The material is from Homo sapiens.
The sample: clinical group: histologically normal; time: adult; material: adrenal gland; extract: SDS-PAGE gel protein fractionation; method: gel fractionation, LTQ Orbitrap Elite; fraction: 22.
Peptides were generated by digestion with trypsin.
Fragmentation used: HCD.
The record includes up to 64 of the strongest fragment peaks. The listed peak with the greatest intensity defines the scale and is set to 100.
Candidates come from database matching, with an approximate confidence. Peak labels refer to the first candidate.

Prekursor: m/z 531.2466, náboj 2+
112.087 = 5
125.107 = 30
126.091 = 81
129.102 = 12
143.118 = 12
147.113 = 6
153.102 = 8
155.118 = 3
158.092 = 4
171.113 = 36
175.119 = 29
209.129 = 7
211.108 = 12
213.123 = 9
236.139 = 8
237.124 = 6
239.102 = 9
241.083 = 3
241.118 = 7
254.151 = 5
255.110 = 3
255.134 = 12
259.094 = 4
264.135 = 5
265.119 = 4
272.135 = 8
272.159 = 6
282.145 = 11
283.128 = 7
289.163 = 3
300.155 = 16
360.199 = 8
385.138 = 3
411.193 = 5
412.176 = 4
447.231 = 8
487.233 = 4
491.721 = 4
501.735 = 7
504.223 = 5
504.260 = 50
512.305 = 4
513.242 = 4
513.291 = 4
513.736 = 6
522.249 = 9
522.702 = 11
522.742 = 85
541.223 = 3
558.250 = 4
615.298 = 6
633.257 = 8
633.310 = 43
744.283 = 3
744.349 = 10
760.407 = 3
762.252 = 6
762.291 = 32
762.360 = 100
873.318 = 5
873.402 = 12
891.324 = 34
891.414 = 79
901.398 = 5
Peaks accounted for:
171.113,b1
175.119,y1
300.155,b2
143.118,a1
282.145,b2-18
360.199,y3
447.231,y4
272.135,y2-17
283.128,b2-17
272.159,a2
112.087,imm(R-17)
158.092,y1-17
412.176,b3-17
289.163,y2
Sequences that fit:
1. (ac)-KEEEGSANR 0.99
Monoisotopic mass: 1060.4785 Da
Precursor mass error: +0.1 ppm
Protein: Chromogranin-A (CHGA, P10645)
Measured neutral mass: 1060.479 Da
Order not fixed by the main ion series: E3-G5